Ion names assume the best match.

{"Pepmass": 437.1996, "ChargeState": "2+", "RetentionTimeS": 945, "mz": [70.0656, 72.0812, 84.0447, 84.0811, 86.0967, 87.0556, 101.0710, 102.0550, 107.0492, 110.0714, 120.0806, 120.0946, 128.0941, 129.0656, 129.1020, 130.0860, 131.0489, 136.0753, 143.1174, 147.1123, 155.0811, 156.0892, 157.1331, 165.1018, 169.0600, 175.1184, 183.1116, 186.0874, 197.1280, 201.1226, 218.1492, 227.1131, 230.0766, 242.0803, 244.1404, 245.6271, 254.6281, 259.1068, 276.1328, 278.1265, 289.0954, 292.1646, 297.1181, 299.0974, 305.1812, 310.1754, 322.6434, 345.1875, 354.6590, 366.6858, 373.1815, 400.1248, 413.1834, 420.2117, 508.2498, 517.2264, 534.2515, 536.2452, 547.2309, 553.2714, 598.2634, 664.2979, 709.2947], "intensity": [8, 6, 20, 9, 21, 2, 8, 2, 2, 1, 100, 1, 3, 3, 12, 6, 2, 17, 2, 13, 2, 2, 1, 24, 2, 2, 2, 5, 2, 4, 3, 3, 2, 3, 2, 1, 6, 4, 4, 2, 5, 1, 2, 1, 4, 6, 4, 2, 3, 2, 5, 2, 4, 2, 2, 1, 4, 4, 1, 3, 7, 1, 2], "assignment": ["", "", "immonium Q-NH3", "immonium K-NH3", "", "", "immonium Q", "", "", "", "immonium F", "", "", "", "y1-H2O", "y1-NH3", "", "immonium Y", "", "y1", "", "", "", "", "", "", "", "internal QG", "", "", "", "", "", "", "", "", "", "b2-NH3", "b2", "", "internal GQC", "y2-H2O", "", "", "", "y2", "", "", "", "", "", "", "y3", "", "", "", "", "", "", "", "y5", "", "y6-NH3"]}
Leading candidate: FQGQCYK
Reliability: 98%
Other contenders: none
Elemental formula: C39H56N10O11S | Theoretical neutral mass: 872.3851 Da | Mass error: -0.5 ppm | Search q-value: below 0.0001 | Protein's organism: Homo sapiens | Neutral mass: 872.385 Da

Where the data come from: Sample species: Homo sapiens. Conditions of this sample: material: brain tissue, Brodmann area 39; extract: sarkosyl-insoluble fraction; clinical group: progressive supranuclear palsy. Digested with trypsin. Instrument: Q Exactive HF; fragmentation: HCD.